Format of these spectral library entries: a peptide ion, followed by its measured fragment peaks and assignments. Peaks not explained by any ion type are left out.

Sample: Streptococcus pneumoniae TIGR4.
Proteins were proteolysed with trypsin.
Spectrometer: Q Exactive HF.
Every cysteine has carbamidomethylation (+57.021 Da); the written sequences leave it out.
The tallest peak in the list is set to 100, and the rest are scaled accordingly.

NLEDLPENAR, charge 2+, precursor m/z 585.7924
```
86.093 | 37 (imm(L/I))
88.040 | 7 (imm(D))
102.055 | 7 (imm(E))
175.118 | 13 (y1)
200.139 | 100 (a2)
211.108 | 9 (b2-NH3)
227.103 | 4 (int. PE)
228.135 | 30 (b2)
340.151 | 5 (b3-NH3)
341.147 | 5 (int. PEN)
343.175 | 5 (y3-NH3)
357.183 | 7 (b3)
358.160 | 8 (int. LED)
360.200 | 10 (y3)
472.199 | 5 (b4)
568.286 | 6 (y5-H2O)
569.268 | 9 (y5-NH3)
699.382 | 37 (y6)
814.416 | 23 (y7)
943.438 | 20 (y8)
```
How sure: confident